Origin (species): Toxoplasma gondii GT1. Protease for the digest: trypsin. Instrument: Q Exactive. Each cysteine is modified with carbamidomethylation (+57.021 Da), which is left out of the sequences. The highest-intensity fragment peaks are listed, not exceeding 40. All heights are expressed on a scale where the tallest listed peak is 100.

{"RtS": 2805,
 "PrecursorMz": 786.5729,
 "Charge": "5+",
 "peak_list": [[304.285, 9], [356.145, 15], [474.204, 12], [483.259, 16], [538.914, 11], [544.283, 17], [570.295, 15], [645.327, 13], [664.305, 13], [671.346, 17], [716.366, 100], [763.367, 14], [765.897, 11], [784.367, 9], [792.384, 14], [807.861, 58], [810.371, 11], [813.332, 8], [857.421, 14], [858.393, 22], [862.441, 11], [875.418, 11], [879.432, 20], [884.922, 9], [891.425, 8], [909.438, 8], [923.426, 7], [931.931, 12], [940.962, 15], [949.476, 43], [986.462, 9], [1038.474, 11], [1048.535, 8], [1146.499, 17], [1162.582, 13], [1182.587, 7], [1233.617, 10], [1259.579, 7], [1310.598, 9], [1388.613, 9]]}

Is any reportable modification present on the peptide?
None.

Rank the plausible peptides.
1. NIVHGSDSVESANKEISLWFTPEEICEWTSAQHK | secure

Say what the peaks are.
- 356.145: int. PEE
- 483.259: y4
- 538.914: y13³⁺
- 570.295: y5
- 671.346: y6
- 784.367: b15²⁺
- 807.861: y13²⁺
- 810.371: b8
- 857.421: y7
- 858.393: y14²⁺
- 875.418: b17-H2O²⁺
- 891.425: b9-H2O
- 909.438: b9
- 923.426: y15-NH3²⁺
- 931.931: y15²⁺
- 940.962: b18²⁺
- 986.462: y8
- 1038.474: b10
- 1146.499: y9
- 1259.579: y10
- 1310.598: b13
- 1388.613: y11

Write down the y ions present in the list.
y4, y5, y6, y7, y8, y9, y10, y11, y13, y14 and y15.

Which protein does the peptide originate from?
Nucleoside diphosphate kinase (TGGT1_295350, A0A125YXT7), residues 117 to 150.

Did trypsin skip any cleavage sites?
n = 1; after K14.